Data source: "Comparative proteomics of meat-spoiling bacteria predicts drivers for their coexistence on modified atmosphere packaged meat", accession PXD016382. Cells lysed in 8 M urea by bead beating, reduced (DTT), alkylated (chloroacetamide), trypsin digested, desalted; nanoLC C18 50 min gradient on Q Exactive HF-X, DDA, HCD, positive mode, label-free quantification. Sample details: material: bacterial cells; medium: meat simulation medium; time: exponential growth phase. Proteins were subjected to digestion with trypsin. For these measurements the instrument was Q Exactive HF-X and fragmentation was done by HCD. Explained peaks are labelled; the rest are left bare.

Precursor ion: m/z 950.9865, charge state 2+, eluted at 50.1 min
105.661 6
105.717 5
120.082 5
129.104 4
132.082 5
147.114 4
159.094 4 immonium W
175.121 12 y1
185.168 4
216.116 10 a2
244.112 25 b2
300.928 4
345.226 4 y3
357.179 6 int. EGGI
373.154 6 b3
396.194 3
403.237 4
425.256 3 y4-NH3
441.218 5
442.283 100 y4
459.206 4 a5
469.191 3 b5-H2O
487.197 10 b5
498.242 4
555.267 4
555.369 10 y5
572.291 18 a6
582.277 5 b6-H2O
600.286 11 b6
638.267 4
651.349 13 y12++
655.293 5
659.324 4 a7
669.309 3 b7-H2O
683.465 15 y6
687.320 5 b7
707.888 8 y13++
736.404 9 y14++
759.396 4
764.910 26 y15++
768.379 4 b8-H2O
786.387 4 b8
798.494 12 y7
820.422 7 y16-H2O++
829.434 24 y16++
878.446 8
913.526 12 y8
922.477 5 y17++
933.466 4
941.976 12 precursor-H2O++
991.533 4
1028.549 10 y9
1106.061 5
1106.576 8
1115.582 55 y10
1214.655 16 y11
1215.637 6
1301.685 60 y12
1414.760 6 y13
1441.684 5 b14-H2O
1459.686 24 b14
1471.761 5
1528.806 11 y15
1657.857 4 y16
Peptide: GWEGGISVSDDDKIPGLR, 0.99
Modified residues: none | Elemental formula: C82H129N23O29 | Monoisotopic mass: 1899.9327 Da | Error: +13.6 ppm | Matched intensity: 84% | Bonds covered: 16 of 17 | Precursor neutral mass: 1899.958 Da | Residues whose order the peaks leave open: G16-L17